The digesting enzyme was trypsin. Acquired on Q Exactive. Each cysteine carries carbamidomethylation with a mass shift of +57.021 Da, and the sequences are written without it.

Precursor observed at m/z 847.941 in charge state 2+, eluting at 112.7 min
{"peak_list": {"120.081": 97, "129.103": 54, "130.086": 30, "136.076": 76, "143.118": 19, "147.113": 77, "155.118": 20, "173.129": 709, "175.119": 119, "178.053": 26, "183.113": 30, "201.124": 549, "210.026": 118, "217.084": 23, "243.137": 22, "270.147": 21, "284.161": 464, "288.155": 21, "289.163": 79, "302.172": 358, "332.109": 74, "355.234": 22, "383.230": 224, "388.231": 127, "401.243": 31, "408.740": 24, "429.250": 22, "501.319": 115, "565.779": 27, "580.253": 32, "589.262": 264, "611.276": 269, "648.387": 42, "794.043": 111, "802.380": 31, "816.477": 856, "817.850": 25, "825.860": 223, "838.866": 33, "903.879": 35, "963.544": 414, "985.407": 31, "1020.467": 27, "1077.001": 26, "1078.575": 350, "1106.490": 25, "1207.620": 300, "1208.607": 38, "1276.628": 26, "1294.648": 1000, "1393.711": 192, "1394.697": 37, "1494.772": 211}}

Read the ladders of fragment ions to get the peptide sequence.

Precursor m/z 847.941, charge 2+, neutral mass 1693.867 Da.

Start at 19.018 (water plus a proton) and follow the y series from the C-terminus:
y1 175.119: +156.101 = R
y2 289.163: +114.044 = N
y3 388.231: +99.068 = V
y4 501.319: +113.088 = L/I
y5 648.387: +147.068 = F
y7 816.477: +168.090 = possibly A + P (order not shown)
y8 963.544: +147.067 = F
y9 1078.575: +115.031 = D
y10 1207.620: +129.045 = E
y11 1294.648: +87.028 = S
y12 1393.711: +99.063 = V
y13 1494.772: +101.061 = T
The gap from the last y ion to the whole peptide (MH+) is 200.10, which corresponds to possibly L/I + S, or T + V (order not shown)

In the b series, reading runs from the N-terminus and begins at a proton (1.007):
b2 201.124: +200.117 = possibly L/I + S, or T + V (order not shown)
b3 302.172: +101.048 = T
b4 401.243: +99.071 = V

Reading, N- to C-terminus: {200.117}TVSEDF{168.090}FLVNR (unresolved stretches are given as masses). Mass does not tell L from I, so L stands for either.

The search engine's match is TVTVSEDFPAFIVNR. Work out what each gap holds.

Gap 200.117 -> TV (200.116)
Gap 168.090 -> PA (168.090)
Its calculated mass is 1693.868 Da, and the precursor gives 1693.867.

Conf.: 0.99
Explained peaks: y1 (175.119), y2 (289.163), y3 (388.231), y4 (501.319), y5 (648.387), y7 (816.477), y7^2 (408.740), y8 (963.544), y9 (1078.575), y10 (1207.620), y11 (1294.648), y12 (1393.711), y13 (1494.772), b2 (201.124), b3 (302.172), b4 (401.243), y11-H2O (1276.628), b2-H2O (183.113), b3-H2O (284.161), b4-H2O (383.230), a2 (173.129), SE internal (217.084), TVS-H2O internal (270.147), TVS internal (288.155), SED internal (332.109), PAFI internal (429.250), imm. F (120.081)